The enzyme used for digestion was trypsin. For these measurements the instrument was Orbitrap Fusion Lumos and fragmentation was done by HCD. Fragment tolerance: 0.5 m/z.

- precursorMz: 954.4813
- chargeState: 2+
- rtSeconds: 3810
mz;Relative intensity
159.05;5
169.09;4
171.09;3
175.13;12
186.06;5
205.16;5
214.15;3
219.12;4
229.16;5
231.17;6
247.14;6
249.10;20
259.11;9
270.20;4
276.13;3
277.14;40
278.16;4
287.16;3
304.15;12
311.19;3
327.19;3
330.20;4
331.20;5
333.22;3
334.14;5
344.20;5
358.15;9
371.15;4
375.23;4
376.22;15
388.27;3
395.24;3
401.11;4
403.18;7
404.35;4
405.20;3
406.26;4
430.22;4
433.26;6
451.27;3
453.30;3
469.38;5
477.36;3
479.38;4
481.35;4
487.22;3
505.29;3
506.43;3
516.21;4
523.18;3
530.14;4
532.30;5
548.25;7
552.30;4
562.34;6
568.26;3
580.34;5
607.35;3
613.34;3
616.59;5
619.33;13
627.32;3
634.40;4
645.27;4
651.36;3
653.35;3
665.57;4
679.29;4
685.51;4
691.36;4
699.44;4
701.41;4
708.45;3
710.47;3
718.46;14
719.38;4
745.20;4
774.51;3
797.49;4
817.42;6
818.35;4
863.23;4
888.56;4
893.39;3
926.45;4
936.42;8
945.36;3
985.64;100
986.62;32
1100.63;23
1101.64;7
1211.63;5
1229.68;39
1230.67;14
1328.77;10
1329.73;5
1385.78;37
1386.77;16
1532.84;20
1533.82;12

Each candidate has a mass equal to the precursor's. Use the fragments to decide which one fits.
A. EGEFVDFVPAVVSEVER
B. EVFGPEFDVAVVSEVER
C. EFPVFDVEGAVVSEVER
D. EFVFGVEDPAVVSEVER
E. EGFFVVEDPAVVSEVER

EFVFGVEDPAVVSEVER, choice D. The counts of b and y ions that match are 11 for A, 13 for B, 11 for C, 19 for D and 16 for E.

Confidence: 0.99
Annotation: y1 (175.13) | a2 (249.10) | b2-18 (259.11) | b2 (277.14) | y2-17 (287.16) | y2 (304.15) | b3-18 (358.15) | b3 (376.22) | b4-18 (505.29) | y4 (532.30) | a5 (552.30) | b5-18 (562.34) | b5 (580.34) | y5 (619.33) | a6 (651.36) | y6-17 (701.41) | y6 (718.46) | y6 isotope (719.38) | y7 (817.42) | y7 isotope (818.35) | y8 (888.56) | y9 (985.64) | y9 isotope (986.62) | y10 (1100.63) | y10 isotope (1101.64) | y11-18 (1211.63) | y11 (1229.68) | y11 isotope (1230.67) | y12 (1328.77) | y12 isotope (1329.73) | y13 (1385.78) | y13 isotope (1386.77) | y14 (1532.84) | y14 isotope (1533.82)